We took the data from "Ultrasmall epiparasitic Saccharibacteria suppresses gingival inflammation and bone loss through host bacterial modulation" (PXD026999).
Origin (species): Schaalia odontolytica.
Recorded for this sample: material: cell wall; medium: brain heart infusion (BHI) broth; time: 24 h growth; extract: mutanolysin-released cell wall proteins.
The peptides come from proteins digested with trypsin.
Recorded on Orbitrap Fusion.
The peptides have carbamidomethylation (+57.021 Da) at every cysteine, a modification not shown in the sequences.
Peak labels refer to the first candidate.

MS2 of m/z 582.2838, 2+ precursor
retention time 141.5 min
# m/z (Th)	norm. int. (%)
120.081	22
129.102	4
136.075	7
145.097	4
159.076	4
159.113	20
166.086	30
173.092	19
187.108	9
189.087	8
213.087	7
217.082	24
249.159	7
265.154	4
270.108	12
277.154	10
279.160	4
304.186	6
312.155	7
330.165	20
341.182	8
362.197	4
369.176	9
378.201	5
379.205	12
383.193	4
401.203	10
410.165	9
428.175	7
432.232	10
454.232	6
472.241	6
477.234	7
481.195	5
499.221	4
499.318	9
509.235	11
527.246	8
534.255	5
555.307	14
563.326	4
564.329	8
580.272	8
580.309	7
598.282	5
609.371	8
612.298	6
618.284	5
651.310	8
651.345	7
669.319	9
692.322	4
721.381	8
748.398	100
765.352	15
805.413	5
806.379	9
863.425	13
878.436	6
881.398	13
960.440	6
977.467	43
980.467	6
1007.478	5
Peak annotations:
ion	m/z
Imm-F	120.081
y1	166.086
a2	189.087
b2	217.082
y2	265.154
internal GPD	270.108
b3-H2O	312.155
b3	330.165
internal GPDV	369.176
b4-H2O	383.193
b4	401.203
b5-H2O	454.232
b5	472.241
y4	477.234
y5	534.255
b7-H2O	612.298
b8-H2O	669.319
y7	692.322
b10-H2O	881.398
b11-H2O	980.467
Rank 1: SELAAGTGPDVF
Conf.: firm
PTMs: none; Chemical formula: C51H78N12O19; Theoretical neutral mass: 1162.5506 Da; Cleavages seen: 8 of 11; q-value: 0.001; Measured neutral mass: 1162.553 Da